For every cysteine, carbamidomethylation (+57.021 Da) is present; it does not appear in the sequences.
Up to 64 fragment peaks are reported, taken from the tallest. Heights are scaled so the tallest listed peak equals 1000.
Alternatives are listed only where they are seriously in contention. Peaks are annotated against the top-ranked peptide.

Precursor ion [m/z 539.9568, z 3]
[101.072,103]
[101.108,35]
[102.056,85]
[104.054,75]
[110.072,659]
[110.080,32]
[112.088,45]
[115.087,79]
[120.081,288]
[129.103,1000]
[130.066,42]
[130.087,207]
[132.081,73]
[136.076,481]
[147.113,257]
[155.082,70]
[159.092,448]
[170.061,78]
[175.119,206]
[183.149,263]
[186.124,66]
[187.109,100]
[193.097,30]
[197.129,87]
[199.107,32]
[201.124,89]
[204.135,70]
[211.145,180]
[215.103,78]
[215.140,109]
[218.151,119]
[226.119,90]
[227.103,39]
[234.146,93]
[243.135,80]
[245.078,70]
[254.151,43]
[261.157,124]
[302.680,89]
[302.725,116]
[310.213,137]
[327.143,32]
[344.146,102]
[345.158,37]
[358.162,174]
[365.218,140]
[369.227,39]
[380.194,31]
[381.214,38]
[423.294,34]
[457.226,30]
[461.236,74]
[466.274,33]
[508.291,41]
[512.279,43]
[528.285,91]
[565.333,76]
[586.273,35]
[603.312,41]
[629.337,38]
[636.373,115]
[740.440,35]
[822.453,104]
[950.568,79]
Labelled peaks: {"147.11": "y_1 +K", "218.15": "y_2 +A", "365.22": "y_3 +F", "565.33": "y_5 +SL", "636.37": "y_6 +A", "822.45": "y_7 +W", "243.14": "b_2 +IE", "358.16": "b_3 +D", "457.23": "b_4 +V", "586.27": "b_5 +E", "129.10": "y_1-H2O", "130.09": "y_1-NH3", "201.12": "y_2-NH3", "508.29": "y_9-NH3 2+", "215.14": "a_2", "327.14": "int WAS-H2O", "344.15": "int EDV", "345.16": "int WAS", "101.11": "K immonium", "102.06": "E immonium", "120.08": "F immonium", "159.09": "W immonium"}
Peptide call: IEDVEPIWASLFAK
Posterior probability: 99%
Chemical formula: C77H116N16O22
Bond coverage: 10 of 13
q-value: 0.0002
From protein: Large ribosomal subunit protein P1 (NCU08960, Q7S796)
Location: 36-49
Organism: Neurospora crassa
Stretches of unproven order: I1-E2, P6-I7, S10-L11

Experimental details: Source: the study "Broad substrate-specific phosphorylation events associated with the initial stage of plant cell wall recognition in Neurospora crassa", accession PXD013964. The sample was sourced from Neurospora crassa. Recorded for this sample: strain: FGSC 2489; genotype: wild type; medium: Vogel's salts, pre-grown on 2% sucrose; treatment: glucomannodextrins; dose: 2 mM; time: 2 minute; extract: IMAC phosphopeptide enrichment. Enzyme: trypsin. Mass spectrometer: Q Exactive.